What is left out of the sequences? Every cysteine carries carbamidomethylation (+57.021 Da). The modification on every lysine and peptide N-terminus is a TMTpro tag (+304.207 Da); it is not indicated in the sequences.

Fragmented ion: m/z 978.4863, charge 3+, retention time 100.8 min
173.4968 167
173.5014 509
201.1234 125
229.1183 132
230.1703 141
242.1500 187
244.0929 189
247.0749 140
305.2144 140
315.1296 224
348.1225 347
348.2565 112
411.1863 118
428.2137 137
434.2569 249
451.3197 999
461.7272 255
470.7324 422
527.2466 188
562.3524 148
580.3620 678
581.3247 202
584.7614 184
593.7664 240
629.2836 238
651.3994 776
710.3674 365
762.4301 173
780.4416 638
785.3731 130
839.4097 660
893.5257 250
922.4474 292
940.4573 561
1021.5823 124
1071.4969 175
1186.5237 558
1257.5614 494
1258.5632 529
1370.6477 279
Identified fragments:
y1+: 451.3197
y2+: 580.3620
y3+: 651.3994
y4+: 780.4416
y5+: 893.5257
y6+: 1021.5823
b1+: 434.2569
b2+: 581.3247
b3+: 710.3674
b4+: 839.4097
b5+: 940.4573
b6+: 1071.4969
b7+: 1186.5237
b8+: 1257.5614
b9+: 1370.6477
y2-H2O+: 562.3524
y4-H2O+: 762.4301
b5-H2O+: 922.4474
int DI-CO: 201.1234
int DI: 229.1183
int LQ: 242.1500
int DQ: 244.0929
int MD: 247.0749
int QAD: 315.1296
int TMD: 348.1225
int DALQ: 428.2137
cleaved tag: 305.2144
b8+ isotope: 1258.5632
Rank 1: EFEETMDALQADIDQLEAEK - 99%
Modifications: only the fixed ones; Formula: C114[13C]14H203N25[15N]4O46S; Calculated monoisotopic mass: 2932.4509 Da; Error: -4.7 ppm; Precursor neutral mass: 2932.437 Da; Residues the ladder does not order: Q10-D14

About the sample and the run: The sample material stems from Rattus norvegicus. Sample conditions: material: whole brain. The peptides come from proteins digested with trypsin. Which instrument and fragmentation? Orbitrap Fusion and HCD.